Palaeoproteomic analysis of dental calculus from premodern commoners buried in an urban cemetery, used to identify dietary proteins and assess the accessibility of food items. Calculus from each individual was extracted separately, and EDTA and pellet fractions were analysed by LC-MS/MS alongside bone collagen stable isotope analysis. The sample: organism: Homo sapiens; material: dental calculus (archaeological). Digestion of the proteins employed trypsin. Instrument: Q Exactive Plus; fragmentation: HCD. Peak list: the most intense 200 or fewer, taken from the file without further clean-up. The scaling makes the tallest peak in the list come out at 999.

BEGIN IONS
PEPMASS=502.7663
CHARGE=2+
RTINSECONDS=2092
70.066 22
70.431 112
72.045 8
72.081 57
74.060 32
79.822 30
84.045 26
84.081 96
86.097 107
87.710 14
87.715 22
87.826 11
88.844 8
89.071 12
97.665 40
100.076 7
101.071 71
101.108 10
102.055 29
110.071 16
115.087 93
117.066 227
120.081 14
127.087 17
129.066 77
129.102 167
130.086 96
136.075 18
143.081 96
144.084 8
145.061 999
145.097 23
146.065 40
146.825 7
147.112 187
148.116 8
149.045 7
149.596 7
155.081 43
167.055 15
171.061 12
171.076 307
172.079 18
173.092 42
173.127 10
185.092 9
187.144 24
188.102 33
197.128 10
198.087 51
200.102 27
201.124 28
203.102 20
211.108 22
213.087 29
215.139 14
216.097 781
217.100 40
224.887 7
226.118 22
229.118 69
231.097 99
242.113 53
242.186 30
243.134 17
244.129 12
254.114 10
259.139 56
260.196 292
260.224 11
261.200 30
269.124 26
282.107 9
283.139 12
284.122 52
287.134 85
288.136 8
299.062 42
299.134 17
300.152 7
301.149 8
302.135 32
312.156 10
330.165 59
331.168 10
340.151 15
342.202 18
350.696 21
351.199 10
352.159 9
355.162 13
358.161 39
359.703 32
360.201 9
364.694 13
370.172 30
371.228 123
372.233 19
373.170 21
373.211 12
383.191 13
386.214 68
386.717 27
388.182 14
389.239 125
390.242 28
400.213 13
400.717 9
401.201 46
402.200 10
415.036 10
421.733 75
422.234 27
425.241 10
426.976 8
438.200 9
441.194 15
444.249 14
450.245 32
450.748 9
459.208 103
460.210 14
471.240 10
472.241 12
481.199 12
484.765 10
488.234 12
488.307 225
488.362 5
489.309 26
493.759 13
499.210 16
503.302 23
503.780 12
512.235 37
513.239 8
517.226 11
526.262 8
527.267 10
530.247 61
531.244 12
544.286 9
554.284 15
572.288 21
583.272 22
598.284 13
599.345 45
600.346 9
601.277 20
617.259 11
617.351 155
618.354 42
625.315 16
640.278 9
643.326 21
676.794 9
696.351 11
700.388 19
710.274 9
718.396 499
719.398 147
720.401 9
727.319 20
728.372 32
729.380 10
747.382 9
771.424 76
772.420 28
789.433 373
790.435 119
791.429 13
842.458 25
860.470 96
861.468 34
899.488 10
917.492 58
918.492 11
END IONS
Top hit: SGAATEVELK
Chance of being right: 0.99
Mods: none
Molecular formula: C42H73N11O17
Theoretical neutral mass: 1003.5186 Da
Precursor error: -0.5 ppm
Matched intensity: 82%
Cleavages seen: 9 of 9
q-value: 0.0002
Peak annotations: immonium V 72.081 | immonium T 74.060 | immonium E-H2O 84.045 | immonium K-NH3 84.081 | immonium L/I 86.097 | internal GA-CO 101.071 | immonium K 101.108 | immonium E 102.055 | internal AA-CO 115.087 | a2 117.066 | internal GA 129.066 | y1-H2O 129.102 | y1-NH3 130.086 | internal AA 143.081 | internal AA M+1 144.084 | b2 145.061 | internal AT-CO 145.097 | b2 M+1 146.065 | y1 147.112 | y1 M+1 148.116 | internal AT-H2O 155.081 | internal AT 173.092 | a3 188.102 | b3-H2O 198.087 | internal GAA 200.102 | internal EV-CO 201.124 | internal TE-CO 203.102 | internal EV-H2O 211.108 | internal TE-H2O 213.087 | internal EL-CO 215.139 | b3 216.097 | b3 M+1 217.100 | internal AAT-H2O 226.118 | internal EV 229.118 | internal TE 231.097 | y2-H2O 242.186 | internal EL 243.134 | internal AAT 244.129 | a4 259.139 | y2 260.196 | y2 M+1 261.200 | b4-H2O 269.124 | internal ATE-H2O 284.122 | b4 287.134 | b4 M+1 288.136 | internal GAAT 301.149 | internal ATE 302.135 | internal TEV-H2O 312.156 | internal TEV 330.165 | internal TEV M+1 331.168 | internal EVE-H2O 340.151 | internal VEL 342.202 | y6-H2O 2+ 350.696 | y6-H2O 2+ M+1 351.199 | internal EVE 358.161 | y6 2+ 359.703 | y6 2+ M+1 360.201 | b5-H2O 370.172 | y3-H2O 371.228 | y3-H2O M+1 372.233 | internal AATE 373.170 | y7-H2O 2+ 386.214 | y7-H2O 2+ M+1 386.717 | b5 388.182 | y3 389.239 | y3 M+1 390.242 | internal ATEV 401.201 | internal ATEV M+1 402.200 | y8-H2O 2+ 421.733 | y8-H2O 2+ M+1 422.234 | y9-H2O 2+ 450.245 | y9-H2O 2+ M+1 450.748 | internal TEVE 459.208 | internal TEVE M+1 460.210 | y4 488.307 | y4 M+1 489.309 | prec-H2O 2+ 493.759 | b6-H2O 499.210 | b6 517.226 | b7-H2O 598.284 | y5-H2O 599.345 | y5-H2O M+1 600.346 | y5 617.351 | y5 M+1 618.354 | y6-H2O 700.388 | y6 718.396 | y6 M+1 719.398 | y6 M+2 720.401 | b8-H2O 727.319 | y7-H2O 771.424 | y7 789.433 | y7 M+1 790.435 | y8-H2O 842.458 | y8 860.470 | y8 M+1 861.468 | y9-H2O 899.488 | y9 917.492 | y9 M+1 918.492